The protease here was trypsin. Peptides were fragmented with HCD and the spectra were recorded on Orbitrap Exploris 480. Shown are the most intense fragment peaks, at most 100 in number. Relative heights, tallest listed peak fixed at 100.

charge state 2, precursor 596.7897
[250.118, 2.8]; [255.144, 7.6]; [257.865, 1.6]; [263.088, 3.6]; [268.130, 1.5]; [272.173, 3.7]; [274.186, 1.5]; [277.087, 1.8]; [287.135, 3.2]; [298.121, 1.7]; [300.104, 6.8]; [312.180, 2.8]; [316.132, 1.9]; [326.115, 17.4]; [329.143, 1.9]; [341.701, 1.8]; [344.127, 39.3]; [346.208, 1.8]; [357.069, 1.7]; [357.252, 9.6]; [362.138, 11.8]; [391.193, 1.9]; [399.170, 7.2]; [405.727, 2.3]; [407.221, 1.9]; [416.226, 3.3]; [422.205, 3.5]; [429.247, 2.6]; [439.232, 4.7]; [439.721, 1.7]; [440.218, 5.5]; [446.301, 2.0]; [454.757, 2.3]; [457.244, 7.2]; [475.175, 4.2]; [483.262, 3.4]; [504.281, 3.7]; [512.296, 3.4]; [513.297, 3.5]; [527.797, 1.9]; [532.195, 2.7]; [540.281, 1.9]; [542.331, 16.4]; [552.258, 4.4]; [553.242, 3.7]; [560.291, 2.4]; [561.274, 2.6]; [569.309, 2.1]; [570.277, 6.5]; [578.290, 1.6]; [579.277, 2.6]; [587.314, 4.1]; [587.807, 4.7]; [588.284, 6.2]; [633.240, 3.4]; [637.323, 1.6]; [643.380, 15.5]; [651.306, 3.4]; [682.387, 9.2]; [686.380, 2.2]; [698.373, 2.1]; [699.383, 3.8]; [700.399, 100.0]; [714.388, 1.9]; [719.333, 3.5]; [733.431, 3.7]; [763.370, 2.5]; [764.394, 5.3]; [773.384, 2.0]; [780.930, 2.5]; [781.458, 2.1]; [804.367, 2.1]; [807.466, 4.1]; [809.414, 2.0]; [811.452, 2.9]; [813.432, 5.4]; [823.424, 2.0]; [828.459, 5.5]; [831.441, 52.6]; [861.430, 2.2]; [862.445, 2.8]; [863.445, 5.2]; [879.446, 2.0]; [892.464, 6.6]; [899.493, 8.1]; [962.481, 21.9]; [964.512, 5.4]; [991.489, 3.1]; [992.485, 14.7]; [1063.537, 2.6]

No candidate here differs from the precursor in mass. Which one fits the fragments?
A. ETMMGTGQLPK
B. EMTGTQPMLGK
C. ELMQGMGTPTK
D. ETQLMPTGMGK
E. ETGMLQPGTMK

A = ETMMGTGQLPK. A count of matched b and y ions gives 9 for A, 4 for B, 1 for C, 2 for D and 2 for E.

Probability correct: 99%
Peak assignments: 700.399 [y7], 831.441 [y8], 344.127 [b3-H2O], 962.481 [y9], 542.331 [y5], 643.380 [y6], 362.138 [b3], 357.252 [y3], 682.387 [y7-H2O], 813.432 [y8-H2O], 263.088 [MM internal], 633.240 [b6-H2O], 416.226 [y8++], 287.135 [TGQ internal], 532.195 [b5-H2O], 1063.537 [y10], 407.221 [y8-H2O++], 341.701 [y7-H2O++]